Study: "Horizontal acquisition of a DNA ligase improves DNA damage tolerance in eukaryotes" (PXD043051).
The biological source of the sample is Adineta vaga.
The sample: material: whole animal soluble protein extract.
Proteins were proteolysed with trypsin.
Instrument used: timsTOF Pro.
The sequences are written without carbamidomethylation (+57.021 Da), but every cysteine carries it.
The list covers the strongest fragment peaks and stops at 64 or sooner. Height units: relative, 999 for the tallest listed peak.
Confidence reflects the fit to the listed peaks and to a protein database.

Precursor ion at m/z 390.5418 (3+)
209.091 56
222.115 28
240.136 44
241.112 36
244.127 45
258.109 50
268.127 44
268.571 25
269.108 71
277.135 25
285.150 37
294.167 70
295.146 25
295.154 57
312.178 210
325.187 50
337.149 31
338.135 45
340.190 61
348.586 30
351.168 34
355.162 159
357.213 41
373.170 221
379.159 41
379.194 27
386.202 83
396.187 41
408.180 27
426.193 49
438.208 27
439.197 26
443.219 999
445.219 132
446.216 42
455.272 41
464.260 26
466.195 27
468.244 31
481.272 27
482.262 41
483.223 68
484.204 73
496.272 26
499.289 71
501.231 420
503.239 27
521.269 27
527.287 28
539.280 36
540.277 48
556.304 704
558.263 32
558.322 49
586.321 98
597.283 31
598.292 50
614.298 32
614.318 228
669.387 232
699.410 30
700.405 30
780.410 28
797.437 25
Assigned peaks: y2 at 312.178 | y3 at 443.219 | y3 2+ at 222.115 | y4 at 556.304 | y5 at 669.387 | y6 at 797.437 | b2 at 244.127 | b3 at 373.170 | b4 at 501.231 | b5 at 614.318 | y2-H2O at 294.167 | y2-NH3 at 295.154 | y3-NH3 at 426.193 | y4-NH3 at 539.280 | y6-NH3 at 780.410 | b3-H2O at 355.162 | b4-H2O at 483.223 | b4-NH3 at 484.204 | b5-NH3 at 597.283 | a5 at 586.321 | int(MH-CO) at 241.112 | int(EQ) at 258.109 | int(MH) at 269.108 | int(KEQ) at 386.202 | int(KEQI) at 499.289
Leading candidate: DKEQILMHR (99%)
Modified residues: none; Elemental formula: C49H84N16O15S; Precursor error: +1.1 ppm; Observed mass: 1168.604 Da; Termini: one end was not made by the enzyme; Order taken from the database: D1-K2, H8-R9